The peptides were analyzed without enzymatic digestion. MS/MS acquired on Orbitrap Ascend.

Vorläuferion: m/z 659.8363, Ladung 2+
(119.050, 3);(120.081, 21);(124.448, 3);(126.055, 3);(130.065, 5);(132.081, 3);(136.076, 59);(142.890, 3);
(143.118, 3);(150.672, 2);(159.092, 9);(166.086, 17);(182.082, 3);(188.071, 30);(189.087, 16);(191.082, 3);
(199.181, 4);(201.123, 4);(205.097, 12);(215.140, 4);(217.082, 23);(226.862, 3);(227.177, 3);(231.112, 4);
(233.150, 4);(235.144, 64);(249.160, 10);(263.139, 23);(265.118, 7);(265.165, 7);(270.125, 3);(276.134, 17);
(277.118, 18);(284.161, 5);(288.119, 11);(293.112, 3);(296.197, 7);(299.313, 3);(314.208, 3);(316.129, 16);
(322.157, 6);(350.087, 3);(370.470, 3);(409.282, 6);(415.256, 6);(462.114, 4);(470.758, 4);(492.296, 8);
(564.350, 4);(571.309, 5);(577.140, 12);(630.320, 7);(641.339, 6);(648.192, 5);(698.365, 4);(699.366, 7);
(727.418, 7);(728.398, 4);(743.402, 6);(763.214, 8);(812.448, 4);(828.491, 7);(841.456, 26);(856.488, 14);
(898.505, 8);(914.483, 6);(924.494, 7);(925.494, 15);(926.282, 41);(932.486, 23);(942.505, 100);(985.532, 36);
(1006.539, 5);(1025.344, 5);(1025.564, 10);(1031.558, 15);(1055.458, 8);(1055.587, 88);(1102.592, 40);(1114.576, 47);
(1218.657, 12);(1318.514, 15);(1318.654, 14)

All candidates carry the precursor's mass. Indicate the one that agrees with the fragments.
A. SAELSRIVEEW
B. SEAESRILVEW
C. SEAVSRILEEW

C
Matches among the b and y ions: 6 for A, 7 for B and 11 for C.

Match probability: 99%
Annotation: y1 (205.10), y7 (932.49), y8 (1031.56), y9 (1102.59), b2 (217.08), b3 (288.12), b6 (630.32), b7 (743.40), b8 (856.49), b9 (985.53), b10 (1114.58), y2-H2O (316.13), y7-H2O (914.48), a2 (189.09), a8 (828.49), Imm-W (159.09)
Likely also present: VYITNYRLYL, 2+, precursor 659.36. Ions: b2 (263.14), y4 (564.35), y5 (727.42), y6 (841.46), y7 (942.51), y8 (1055.59), y9 (1218.66)